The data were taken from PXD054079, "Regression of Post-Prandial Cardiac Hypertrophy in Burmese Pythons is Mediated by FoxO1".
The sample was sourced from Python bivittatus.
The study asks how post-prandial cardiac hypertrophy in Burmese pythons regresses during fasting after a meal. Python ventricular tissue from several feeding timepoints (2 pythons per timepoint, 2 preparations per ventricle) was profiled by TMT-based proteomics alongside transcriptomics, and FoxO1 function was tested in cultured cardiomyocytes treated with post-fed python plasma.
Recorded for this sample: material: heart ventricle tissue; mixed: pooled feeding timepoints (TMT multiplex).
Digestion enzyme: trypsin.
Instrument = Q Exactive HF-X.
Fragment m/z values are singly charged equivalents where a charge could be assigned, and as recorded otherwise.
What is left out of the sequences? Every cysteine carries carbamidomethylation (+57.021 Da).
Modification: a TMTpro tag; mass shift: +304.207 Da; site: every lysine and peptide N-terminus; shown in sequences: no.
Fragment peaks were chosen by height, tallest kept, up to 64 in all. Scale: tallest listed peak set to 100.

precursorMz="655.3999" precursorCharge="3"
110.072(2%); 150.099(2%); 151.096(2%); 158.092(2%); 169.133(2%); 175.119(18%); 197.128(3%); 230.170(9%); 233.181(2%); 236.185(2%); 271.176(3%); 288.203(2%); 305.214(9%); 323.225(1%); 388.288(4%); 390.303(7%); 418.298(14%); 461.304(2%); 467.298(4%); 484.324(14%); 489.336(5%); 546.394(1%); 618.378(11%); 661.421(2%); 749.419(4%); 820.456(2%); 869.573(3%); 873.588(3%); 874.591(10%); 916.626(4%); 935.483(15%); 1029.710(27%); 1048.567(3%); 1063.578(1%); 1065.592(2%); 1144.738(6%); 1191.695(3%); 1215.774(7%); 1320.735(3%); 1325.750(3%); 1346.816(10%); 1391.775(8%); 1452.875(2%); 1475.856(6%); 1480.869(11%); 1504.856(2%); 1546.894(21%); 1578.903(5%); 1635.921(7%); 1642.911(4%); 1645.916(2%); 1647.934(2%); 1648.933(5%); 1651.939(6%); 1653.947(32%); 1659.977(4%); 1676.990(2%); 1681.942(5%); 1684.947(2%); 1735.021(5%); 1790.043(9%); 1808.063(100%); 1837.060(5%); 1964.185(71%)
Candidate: IAEMADIKPVLR
Probability: 99%
Chemical formula: C76[13C]14H156N18[15N]4O23S | Matched intensity: 52% | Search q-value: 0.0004 | Protein match: Presequence protease, mitochondrial (PITRM1, A0A9F5J351) | Measured neutral mass: 1963.178 Da
Annotated peaks:
110.072(2%) [none]; 150.099(2%) [none]; 151.096(2%) [none]; 158.092(2%) [y1-NH3+]; 169.133(2%) [none]; 175.119(18%) [y1+]; 197.128(3%) [none]; 230.170(9%) [none]; 233.181(2%) [none]; 236.185(2%) [none]; 271.176(3%) [y2-NH3+]; 288.203(2%) [y2+]; 305.214(9%) [tag ion]; 323.225(1%) [none]; 388.288(4%) [none]; 390.303(7%) [a1+]; 418.298(14%) [b1+]; 461.304(2%) [none]; 467.298(4%) [y4-NH3+]; 484.324(14%) [y4+]; 489.336(5%) [b2+]; 546.394(1%) [none]; 618.378(11%) [b3+]; 661.421(2%) [int DIK]; 749.419(4%) [b4+]; 820.456(2%) [b5+]; 869.573(3%) [none]; 873.588(3%) [none]; 874.591(10%) [none]; 916.626(4%) [y5+]; 935.483(15%) [b6+]; 1029.710(27%) [y6+]; 1048.567(3%) [b7+]; 1063.578(1%) [none]; 1065.592(2%) [none]; 1144.738(6%) [y7+]; 1191.695(3%) [none]; 1215.774(7%) [y8+]; 1320.735(3%) [none]; 1325.750(3%) [none]; 1346.816(10%) [y9+]; 1391.775(8%) [none]; 1452.875(2%) [a8+]; 1475.856(6%) [y10+]; 1480.869(11%) [b8+]; 1504.856(2%) [none]; 1546.894(21%) [y11+]; 1578.903(5%) [none]; 1635.921(7%) [none]; 1642.911(4%) [none]; 1645.916(2%) [none]; 1647.934(2%) [none]; 1648.933(5%) [none]; 1651.939(6%) [none]; 1653.947(32%) [none]; 1659.977(4%) [b10-NH3+]; 1676.990(2%) [b10+]; 1681.942(5%) [none]; 1684.947(2%) [none]; 1735.021(5%) [none]; 1790.043(9%) [none]; 1808.063(100%) [none]; 1837.060(5%) [none]; 1964.185(71%) [prec+]